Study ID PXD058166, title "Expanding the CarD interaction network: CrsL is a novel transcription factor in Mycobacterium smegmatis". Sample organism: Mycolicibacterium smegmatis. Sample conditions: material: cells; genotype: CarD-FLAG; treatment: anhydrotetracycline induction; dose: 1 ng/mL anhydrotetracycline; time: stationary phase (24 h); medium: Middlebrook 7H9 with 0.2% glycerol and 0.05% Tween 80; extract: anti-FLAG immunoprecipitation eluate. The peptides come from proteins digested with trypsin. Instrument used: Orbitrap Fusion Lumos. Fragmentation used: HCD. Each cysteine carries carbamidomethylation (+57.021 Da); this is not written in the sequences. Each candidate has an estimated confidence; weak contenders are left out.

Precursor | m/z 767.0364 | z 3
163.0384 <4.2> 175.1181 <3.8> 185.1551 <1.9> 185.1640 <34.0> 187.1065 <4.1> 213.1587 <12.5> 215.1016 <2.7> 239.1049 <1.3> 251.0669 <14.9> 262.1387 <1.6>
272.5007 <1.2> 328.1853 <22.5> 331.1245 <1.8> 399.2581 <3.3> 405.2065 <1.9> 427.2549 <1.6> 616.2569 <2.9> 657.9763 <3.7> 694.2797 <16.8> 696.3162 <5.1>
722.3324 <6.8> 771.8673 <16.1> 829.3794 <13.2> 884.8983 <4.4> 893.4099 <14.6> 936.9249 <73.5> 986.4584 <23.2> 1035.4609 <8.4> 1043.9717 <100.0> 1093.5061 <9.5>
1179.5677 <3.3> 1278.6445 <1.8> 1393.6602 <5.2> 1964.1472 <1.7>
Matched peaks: 175.1181 -> y1 +R, 405.2065 -> y3 +TE, 694.2797 -> y5 +CE, 616.2569 -> y9 2+, 722.3324 -> y11 2+ +IV, 771.8673 -> y12 2+ +V, 829.3794 -> y13 2+ +D, 893.4099 -> y14 2+ +Q, 936.9249 -> y15 2+ +S, 986.4584 -> y16 2+ +V, 657.9763 -> y16 3+, 1043.9717 -> y17 2+ +D, 696.3162 -> y17 3+, 1093.5061 -> y18 2+ +V, 213.1587 -> b2 +LV, 328.1853 -> b3 +D, 427.2549 -> b4 +V, 884.8983 -> y14-NH3 2+, 1035.4609 -> y17-NH3 2+, 185.1640 -> a2, 399.2581 -> a4, 187.1065 -> internal VS, 215.1016 -> internal VD, 331.1245 -> internal SQD
Shortlist:
  LVDVSQDVIVREHDCETER	99%
Species: Mycolicibacterium smegmatis | Precursor neutral mass: 2298.087 Da